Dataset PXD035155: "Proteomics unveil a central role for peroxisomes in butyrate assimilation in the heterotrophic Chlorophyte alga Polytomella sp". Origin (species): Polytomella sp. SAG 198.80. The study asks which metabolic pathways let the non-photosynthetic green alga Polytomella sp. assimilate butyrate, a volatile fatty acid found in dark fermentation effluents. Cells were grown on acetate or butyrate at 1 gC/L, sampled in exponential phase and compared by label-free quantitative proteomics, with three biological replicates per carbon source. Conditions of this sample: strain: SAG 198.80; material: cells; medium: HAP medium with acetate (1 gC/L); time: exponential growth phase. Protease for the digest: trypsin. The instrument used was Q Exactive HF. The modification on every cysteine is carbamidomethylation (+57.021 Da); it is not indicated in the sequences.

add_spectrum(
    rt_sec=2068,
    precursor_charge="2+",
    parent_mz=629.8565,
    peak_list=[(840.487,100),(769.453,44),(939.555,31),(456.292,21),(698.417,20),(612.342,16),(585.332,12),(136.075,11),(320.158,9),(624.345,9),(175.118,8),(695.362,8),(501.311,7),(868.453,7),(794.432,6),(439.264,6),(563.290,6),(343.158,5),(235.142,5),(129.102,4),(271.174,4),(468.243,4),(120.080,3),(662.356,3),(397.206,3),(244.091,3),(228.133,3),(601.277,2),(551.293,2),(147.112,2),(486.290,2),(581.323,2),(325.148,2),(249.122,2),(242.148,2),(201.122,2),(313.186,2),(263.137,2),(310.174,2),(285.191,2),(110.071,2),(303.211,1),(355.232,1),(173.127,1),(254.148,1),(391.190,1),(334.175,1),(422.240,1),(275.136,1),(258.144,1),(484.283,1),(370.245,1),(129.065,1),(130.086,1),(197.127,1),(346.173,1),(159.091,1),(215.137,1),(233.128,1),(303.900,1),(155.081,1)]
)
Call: GVYVAALEPALR, 99%
Bond coverage: 7 of 11
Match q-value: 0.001
From protein: Uncharacterized protein (PPAR00522_LOCUS17258, A0A7S0VE84)
Residues: 25-36
Measured neutral mass: 1257.698 Da
Annotation: 129.10: a2 | 136.08: imm(Y) | 175.12: y1 | 235.14: internal-VY-28 | 242.15: internal-VAA | 263.14: internal-VY | 271.17: y2-17 | 320.16: b3 | 334.18: internal-YVA | 355.23: internal-VAAL | 439.26: y4-17 | 456.29: y4 | 585.33: y5 | 698.42: y6 | 769.45: y7 | 840.49: y8 | 939.56: y9